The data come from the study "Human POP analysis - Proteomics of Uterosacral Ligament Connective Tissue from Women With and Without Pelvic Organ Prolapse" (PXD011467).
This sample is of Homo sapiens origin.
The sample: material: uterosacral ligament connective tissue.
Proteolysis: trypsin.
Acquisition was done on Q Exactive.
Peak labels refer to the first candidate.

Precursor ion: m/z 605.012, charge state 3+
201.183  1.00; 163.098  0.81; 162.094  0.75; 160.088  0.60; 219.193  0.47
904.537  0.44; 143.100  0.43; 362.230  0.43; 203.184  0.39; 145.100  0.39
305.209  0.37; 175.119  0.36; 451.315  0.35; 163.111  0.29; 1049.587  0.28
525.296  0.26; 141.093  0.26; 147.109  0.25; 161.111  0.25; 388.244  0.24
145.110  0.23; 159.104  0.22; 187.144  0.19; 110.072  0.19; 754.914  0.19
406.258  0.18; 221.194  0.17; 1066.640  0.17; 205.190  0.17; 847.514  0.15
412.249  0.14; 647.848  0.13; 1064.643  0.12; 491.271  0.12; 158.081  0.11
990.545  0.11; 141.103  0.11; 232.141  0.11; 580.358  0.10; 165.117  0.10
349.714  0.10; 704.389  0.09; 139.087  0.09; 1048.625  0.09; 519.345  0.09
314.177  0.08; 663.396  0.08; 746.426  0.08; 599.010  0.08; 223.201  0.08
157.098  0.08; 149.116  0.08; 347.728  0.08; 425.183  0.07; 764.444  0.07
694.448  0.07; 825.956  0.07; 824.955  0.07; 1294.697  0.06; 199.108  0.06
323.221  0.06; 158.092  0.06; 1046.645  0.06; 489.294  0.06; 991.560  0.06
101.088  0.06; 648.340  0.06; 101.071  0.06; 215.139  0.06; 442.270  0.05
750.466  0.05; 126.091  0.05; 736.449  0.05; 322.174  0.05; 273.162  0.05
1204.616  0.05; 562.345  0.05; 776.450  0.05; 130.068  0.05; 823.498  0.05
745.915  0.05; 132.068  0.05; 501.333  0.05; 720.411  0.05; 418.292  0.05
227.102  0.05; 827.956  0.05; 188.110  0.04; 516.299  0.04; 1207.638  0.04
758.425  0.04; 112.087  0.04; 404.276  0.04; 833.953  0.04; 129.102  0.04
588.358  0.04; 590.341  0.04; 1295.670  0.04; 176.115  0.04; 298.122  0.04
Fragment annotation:
305.209 → tag ion
175.119 → y1
1049.587 → y6
525.296 → y6^2
406.258 → b1
412.249 → y4^2
647.848 → y9^2
990.545 → b7
704.389 → y10^2
519.345 → b2
663.396 → b4
746.426 → b5-H2O
599.010 → prec-H2O^3
347.728 → y3^2
764.444 → b5
694.448 → y3
1294.697 → y9
158.092 → y1-NH3
736.449 → a5
823.498 → y4
501.333 → b2-H2O
112.087 → immonium R-NH3
588.358 → b3-H2O
Candidate sequences:
* (+304.21)-TLSGTPEESK(+304.21)R | 99%
PTMs: an iTRAQ 8-plex tag on the N-terminus and an iTRAQ 8-plex tag on K10 | Formula: C63[13C]14H133N21[15N]2O26 | Monoisotopic mass: 1812.0203 Da | Matched intensity: 19% | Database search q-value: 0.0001 | Source protein: Isoform 4 of Collagen alpha-3(VI) chain (COL6A3, P12111-4) | Location: 219-229 | Organism: Homo sapiens | Residues the ladder does not order: S3-G4, P6-E7, S9-K10